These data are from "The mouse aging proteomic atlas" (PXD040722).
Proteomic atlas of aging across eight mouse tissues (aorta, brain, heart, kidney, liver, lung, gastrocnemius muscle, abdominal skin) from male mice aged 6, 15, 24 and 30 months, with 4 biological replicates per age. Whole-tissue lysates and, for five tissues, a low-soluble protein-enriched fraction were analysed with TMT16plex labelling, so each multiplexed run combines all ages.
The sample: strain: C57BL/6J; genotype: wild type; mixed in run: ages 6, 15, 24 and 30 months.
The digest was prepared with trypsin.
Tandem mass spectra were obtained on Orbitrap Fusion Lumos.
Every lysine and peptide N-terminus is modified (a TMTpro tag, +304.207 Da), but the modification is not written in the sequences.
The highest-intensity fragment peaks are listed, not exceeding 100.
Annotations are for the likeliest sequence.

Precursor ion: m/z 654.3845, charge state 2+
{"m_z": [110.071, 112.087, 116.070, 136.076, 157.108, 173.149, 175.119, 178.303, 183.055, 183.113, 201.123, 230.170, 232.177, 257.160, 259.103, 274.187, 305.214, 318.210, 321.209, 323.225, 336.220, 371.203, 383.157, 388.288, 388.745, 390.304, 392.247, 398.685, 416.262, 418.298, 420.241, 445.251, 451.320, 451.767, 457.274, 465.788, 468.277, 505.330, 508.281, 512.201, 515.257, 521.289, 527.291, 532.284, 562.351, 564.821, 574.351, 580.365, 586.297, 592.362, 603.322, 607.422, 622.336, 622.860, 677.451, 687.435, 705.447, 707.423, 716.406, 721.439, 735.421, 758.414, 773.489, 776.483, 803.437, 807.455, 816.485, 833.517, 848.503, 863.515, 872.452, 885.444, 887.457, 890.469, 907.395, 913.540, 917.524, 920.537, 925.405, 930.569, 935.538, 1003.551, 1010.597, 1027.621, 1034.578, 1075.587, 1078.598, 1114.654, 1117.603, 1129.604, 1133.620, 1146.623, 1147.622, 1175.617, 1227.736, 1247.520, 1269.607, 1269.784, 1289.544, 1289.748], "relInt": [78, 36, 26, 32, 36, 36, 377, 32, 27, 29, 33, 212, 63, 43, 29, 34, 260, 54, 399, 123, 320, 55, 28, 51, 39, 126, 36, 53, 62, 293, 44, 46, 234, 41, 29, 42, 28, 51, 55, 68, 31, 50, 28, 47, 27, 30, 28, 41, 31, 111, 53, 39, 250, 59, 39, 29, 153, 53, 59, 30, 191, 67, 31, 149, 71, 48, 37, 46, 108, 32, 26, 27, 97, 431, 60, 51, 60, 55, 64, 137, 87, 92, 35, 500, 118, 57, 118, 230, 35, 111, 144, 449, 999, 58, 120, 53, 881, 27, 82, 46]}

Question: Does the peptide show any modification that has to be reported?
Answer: Negative.

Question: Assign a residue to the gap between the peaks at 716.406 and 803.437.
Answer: A residue mass of 87.032, that of serine (S), matches the observed gap of 87.031.

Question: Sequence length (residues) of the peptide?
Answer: A total of 10 residues.

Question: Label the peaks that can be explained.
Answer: [(175.12, "y1"), (274.19, "y2"), (445.25, "y4"), (532.28, "y5"), (603.32, "y6"), (716.41, "y7"), (803.44, "y8"), (890.47, "y9"), (418.30, "b1"), (505.33, "b2"), (592.36, "b3"), (705.45, "b4"), (776.48, "b5"), (863.52, "b6"), (920.54, "b7"), (1034.58, "b8"), (157.11, "y1-H2O"), (257.16, "y2-NH3"), (371.20, "y3-NH3"), (515.26, "y5-NH3"), (586.30, "y6-NH3"), (872.45, "y9-H2O"), (574.35, "b3-H2O"), (687.44, "b4-H2O"), (390.30, "a1"), (677.45, "a4"), (259.10, "SGN internal"), (112.09, "imm R-NH3"), (305.21, "whole tag")]

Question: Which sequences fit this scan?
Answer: ISSLASGNVR
Certainty: 99%

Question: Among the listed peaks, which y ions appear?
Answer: y1, y2, y4, y5, y6, y7, y8 and y9.

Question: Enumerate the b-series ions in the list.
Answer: b1, b2, b3, b4, b5, b6, b7 and b8.

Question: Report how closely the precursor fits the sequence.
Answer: Theory gives m/z 654.3838; the error is then +1.1 ppm.

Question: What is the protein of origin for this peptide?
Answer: Activity-dependent neuroprotector homeobox protein (Adnp, Q9Z103), residues 287 to 296.